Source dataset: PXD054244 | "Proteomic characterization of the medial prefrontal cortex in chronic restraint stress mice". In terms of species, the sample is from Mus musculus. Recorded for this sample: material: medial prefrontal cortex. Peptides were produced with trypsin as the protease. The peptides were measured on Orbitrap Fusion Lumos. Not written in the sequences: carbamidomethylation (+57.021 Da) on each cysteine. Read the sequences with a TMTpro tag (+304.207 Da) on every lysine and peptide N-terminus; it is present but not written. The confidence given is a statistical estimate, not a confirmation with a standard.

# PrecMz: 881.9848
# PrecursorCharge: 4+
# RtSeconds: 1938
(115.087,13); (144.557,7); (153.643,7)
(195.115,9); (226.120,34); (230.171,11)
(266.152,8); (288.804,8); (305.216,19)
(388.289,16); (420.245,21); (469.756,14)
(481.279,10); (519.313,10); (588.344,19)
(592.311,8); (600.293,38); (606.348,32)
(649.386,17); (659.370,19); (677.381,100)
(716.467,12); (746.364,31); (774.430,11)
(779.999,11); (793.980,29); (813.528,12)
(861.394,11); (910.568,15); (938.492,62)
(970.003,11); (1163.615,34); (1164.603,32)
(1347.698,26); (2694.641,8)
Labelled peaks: 600.293 (y5); 938.492 (y8 +PQI); 469.756 (y8(2+)); 1163.615 (y10 +PQ); 1347.698 (y12 +PS); 970.003 (y18(2+)); 420.245 (b1 +D); 519.313 (b2 +V); 606.348 (b3 +S); 677.381 (b4 +A); 774.430 (b5 +P); 793.980 (b10(2+)); 588.344 (b3-H2O); 659.370 (b4-H2O); 649.386 (a4); 195.115 (internal PP); 226.120 (internal QP); 266.152 (internal APP); 592.311 (internal PPAPTQ); 716.467 (internal PVSK); 305.216 (intact tag)
Best match: DVSAPPPVSKPPAPTQPSPQPQIPCPAR (confidence 90%)
Modified residues: only the fixed ones
Elemental formula: C145[13C]14H256N38[15N]4O45S
Calculated mass: 3523.9107 Da
Error: -0.2 ppm
Protein match: Pyruvate dehydrogenase protein X component, mitochondrial (Pdhx, Q8BKZ9)
Residues: 146-173
Stretches of unproven order: P6-K10, P11-Q16, P17-S18, P19-Q20, P21-I23, P24-R28